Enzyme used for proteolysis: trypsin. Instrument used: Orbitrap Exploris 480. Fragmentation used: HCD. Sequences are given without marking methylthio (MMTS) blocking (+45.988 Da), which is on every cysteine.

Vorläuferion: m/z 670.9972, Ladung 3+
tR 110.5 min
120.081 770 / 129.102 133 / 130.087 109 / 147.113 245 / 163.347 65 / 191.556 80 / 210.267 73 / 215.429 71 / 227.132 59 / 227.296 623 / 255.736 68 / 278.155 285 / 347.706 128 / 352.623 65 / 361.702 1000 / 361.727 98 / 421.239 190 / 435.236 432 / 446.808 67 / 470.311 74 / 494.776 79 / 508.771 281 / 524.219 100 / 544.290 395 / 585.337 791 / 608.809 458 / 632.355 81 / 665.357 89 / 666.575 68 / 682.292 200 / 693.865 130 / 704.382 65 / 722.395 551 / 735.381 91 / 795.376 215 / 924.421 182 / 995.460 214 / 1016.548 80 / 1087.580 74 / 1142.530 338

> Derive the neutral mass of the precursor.
Subtract 1.00728 from the m/z and multiply the result by 3: 2009.970 Da.

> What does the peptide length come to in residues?
Residues: 17.

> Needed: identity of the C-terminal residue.
It is lysine (K).

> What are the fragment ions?
y1 +K 147.113
y2 +M 278.155
y4 +MD 524.219
y6 +GT 682.292
y7 +L 795.376
y8 +E 924.421
y9 +A 995.460
y10 +F 1142.530
b4 470.311
b5 +D 585.337
b6 +H 722.395
b6^2 361.702
b7^2 +F 435.236
b8 +F 1016.548
b8^2 508.771
b9 +A 1087.580
b9^2 544.290
b10^2 +E 608.809
b11^2 +L 665.357
b12^2 +G 693.865
y1-H2O 129.102
y1-NH3 130.087
b6-H2O 704.382
b13-H2O^2 735.381
imm. F 120.081

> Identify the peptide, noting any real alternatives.
RSLLDHFFAELGTMDMK, probability 99%

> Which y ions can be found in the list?
y1, y2, y4, y6, y7, y8, y9 and y10.

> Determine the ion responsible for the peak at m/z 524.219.
The signal at m/z 524.219 corresponds to y4, namely the last 4 residues (MDMK), charge 1+.

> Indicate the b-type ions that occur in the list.
b4, b5, b6, b7, b8, b9, b10, b11 and b12.